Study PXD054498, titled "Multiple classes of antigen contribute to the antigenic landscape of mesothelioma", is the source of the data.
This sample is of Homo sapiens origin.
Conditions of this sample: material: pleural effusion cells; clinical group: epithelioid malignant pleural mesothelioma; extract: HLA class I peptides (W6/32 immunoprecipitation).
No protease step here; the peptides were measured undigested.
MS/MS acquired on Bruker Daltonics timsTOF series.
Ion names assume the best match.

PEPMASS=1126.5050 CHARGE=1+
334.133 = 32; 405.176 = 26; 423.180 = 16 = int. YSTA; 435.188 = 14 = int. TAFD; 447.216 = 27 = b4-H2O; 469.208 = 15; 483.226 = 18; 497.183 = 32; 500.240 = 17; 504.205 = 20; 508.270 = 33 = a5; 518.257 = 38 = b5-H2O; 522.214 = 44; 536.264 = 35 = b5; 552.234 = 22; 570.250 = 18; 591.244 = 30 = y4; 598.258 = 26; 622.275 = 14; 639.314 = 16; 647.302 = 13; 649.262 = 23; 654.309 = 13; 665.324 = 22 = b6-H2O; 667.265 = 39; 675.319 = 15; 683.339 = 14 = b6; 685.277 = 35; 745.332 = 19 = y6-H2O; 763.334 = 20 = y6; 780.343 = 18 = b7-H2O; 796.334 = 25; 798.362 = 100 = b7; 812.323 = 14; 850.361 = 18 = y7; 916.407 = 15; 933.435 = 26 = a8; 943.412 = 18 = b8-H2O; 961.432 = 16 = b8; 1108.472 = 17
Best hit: IYSTAFDYF [0.99]
PTMs: none | Molecular formula: C56H71N9O16 | Error: -3.7 ppm | Bonds covered: 6 of 8 | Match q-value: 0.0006 | Residues the ladder does not order: I1-Y2, T4-A5